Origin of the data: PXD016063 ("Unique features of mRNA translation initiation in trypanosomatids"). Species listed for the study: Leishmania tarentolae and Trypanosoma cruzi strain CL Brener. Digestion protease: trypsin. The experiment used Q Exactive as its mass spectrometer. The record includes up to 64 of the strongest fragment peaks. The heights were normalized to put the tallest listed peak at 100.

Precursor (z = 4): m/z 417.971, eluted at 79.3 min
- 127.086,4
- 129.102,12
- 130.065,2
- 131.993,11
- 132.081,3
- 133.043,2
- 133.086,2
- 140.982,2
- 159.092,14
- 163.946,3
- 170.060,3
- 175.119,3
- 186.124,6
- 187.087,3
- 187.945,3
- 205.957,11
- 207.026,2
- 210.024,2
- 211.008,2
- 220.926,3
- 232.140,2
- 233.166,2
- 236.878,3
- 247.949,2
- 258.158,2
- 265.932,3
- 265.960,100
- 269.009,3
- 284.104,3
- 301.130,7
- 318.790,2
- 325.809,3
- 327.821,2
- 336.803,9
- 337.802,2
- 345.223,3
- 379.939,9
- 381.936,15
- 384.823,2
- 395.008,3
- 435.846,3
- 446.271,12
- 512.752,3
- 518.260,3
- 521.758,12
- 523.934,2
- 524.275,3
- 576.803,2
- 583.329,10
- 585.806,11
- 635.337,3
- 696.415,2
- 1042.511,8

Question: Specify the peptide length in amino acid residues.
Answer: 14 amino acid residues.

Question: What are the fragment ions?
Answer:
175.12: y1
232.14: y2
345.22: y3
446.27: y4
583.33: y5
696.42: y6
1042.51: y9
521.76: y9²⁺
585.81: y10²⁺
635.34: y11²⁺
523.93: y13³⁺
512.75: y9-H2O²⁺
576.80: y10-H2O²⁺
258.16: a2
133.04: C(cam) immonium
159.09: W immonium

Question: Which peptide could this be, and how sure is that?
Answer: VWNVKGEC(+57.02)LHTLGR (very strong)

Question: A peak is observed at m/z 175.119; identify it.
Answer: m/z 175.119 is due to y1, that is, the last residue (R), charge 1+.

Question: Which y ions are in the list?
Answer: y1, y2, y3, y4, y5, y6, y9, y10, y11 and y13.

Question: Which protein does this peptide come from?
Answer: Activated protein kinase C receptor homolog (Tc00.1047053511211.120, Q4DTN2, Trypanosoma cruzi), residues 135 to 148.